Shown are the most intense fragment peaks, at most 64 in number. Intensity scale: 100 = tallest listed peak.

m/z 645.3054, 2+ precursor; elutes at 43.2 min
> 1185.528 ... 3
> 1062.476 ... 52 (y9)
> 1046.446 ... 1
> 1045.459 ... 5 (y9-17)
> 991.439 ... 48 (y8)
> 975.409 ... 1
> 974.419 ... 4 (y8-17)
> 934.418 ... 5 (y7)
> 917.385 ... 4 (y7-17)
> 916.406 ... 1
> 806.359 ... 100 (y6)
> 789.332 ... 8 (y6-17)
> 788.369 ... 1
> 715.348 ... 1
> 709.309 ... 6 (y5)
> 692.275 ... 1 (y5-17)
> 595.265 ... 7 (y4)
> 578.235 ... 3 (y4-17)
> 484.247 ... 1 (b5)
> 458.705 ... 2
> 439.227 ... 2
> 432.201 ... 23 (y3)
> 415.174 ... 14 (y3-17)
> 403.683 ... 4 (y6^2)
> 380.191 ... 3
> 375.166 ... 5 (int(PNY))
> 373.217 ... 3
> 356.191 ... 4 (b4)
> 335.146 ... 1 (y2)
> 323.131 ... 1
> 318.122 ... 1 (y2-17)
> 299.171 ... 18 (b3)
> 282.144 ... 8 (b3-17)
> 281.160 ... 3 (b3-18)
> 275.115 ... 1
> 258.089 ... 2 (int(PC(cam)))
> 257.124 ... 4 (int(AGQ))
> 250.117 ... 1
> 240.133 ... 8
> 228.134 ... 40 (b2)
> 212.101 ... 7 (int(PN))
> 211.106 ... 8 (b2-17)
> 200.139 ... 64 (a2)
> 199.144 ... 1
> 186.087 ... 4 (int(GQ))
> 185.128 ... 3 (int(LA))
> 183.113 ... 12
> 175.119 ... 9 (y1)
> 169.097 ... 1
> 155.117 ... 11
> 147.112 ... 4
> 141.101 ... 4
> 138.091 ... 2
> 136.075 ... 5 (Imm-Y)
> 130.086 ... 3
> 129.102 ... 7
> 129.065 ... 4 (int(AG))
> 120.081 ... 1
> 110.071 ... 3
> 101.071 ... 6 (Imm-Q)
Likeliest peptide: NLAGQPNYPC(cam)R
ID confidence: 0.99
Monoisotopic mass: 1288.5983 Da
Precursor mass error: -1.6 ppm
Matched intensity: 86%
Protein match: Transmembrane 9 superfamily member (MEDL_48624, A0A8S3TRA1)
Location: 412-422
Organism: Mytilus edulis
Residues the ladder does not order: N1-L2

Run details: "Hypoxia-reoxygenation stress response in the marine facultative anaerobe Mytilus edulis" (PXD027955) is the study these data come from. The sample analysed here came from Mytilus edulis. Digest: trypsin. Spectra were acquired on Q Exactive.